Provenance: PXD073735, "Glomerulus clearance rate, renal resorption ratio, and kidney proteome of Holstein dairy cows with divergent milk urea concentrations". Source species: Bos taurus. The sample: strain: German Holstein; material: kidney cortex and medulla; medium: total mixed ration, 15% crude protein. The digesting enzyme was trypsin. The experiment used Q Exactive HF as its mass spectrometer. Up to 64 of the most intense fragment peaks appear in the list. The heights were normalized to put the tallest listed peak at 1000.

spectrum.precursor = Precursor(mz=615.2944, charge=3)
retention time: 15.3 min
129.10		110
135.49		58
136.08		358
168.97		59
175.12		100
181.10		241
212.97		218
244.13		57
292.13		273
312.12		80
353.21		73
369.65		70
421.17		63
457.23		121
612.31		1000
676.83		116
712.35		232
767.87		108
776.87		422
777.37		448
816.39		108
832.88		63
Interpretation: YQEAEPGPPGGSGSAQRR, good
Modified residues: none; Molecular formula: C76H118N26O28; Calculated monoisotopic mass: 1842.8609 Da; Precursor error: +0.3 ppm; Backbone bonds with an ion: 5 of 17; Protein: ARVCF delta catenin family member (ARVCF, A0A3Q1LPQ8); Organism: Bos taurus; Order taken from the database: Y1-Q2, P6-R17
Labelled peaks: 136.08 = imm(Y) | 175.12 = y1 | 292.13 = b2 | 421.17 = b3 | 612.31 = y13^2 | 676.83 = y14^2 | 712.35 = y15^2 | 767.87 = y16-H2O^2 | 776.87 = y16^2 | 777.37 = y16^2 iso1